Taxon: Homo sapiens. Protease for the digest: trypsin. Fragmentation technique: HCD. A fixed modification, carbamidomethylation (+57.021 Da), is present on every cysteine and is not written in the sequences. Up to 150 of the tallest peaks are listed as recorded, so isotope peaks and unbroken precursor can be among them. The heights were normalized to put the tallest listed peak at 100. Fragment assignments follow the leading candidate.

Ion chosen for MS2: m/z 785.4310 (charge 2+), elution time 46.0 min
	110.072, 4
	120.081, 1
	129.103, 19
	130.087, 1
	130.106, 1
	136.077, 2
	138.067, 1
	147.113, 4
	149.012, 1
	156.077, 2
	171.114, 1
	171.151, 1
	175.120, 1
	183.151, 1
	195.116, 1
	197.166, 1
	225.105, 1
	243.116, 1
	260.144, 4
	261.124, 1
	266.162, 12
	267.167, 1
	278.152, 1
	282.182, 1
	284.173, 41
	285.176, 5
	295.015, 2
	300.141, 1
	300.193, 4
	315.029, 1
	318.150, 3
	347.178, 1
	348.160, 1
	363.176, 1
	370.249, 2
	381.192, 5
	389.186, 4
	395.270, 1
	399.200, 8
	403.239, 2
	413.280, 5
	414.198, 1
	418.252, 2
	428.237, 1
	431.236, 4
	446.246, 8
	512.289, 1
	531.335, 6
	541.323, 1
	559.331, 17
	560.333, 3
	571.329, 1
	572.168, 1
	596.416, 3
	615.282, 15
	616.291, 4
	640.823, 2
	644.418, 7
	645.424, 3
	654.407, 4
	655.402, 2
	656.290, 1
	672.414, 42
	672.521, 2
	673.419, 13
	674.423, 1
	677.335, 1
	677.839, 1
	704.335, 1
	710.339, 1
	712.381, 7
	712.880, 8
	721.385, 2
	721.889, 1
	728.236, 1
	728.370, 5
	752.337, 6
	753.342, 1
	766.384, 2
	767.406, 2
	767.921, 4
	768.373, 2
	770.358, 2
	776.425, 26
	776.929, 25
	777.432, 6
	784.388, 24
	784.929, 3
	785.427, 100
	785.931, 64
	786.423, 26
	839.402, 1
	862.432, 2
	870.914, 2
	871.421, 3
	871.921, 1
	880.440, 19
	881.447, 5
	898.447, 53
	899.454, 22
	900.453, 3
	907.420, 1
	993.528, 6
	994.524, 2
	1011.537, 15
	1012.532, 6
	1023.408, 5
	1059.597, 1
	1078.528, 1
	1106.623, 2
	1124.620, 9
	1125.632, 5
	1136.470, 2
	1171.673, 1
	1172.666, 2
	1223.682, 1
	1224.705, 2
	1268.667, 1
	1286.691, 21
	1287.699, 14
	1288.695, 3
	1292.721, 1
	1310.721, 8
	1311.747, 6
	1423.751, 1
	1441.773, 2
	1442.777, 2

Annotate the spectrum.
898.447 y8, 672.414 b6, 284.173 y2, 776.425 prec-H2O(2+), 776.929 prec-H2O(2+) M+1, 899.454 y8 M+1, 1286.691 b12, 129.103 y1-H2O, 880.440 y8-H2O, 559.331 b5, 615.282 internal PGMTLN[Deamidated], 1011.537 y9, 1287.699 b12 M+1, 673.419 b6 M+1, 266.162 y2-H2O, 1124.620 y10, 1310.721 y12, 446.246 b4, 712.880 y13-NH3(2+), 399.200 y3, 644.418 a6, 712.381 b13(2+), 777.432 prec-H2O(2+) M+2, 1012.532 y9 M+1, 531.335 a5, 993.528 y9-H2O, 881.447 y8-H2O M+1, 1125.632 y10 M+1, 413.280 internal SVII, 381.192 y3-H2O, 285.176 y2 M+1, 616.291 internal PGMTLN[Deamidated] M+1, 260.144 b2, 300.193 internal SVI, 654.407 b6-H2O, 147.113 y1, 110.072 immonium H, 431.236 internal MSVI, 318.150 internal MSV, 900.453 y8 M+2, 1288.695 b12 M+2, 560.333 b5 M+1, 645.424 a6 M+1, 1442.777 y13 M+1, 418.252 a4, 1441.773 y13, 994.524 y9-H2O M+1, 721.385 y13(2+), 347.178 b3, 541.323 b5-H2O, 1292.721 y12-H2O, 300.141 internal MSV-H2O, 721.889 y13(2+) M+1, 1423.751 b13, 1171.673 b11, 1223.682 y11, 674.423 b6 M+2, 512.289 y4, 428.237 b4-H2O, 243.116 b2-NH3, 267.167 y2-H2O M+1, 282.182 internal SVI-H2O, 130.087 y1-NH3, 130.106 y1-H2O M+1

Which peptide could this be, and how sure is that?
KMSVIIPGMTLN[Deamidated]HK, 0.99

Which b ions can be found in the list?
b2, b3, b4, b5, b6, b11, b12 and b13.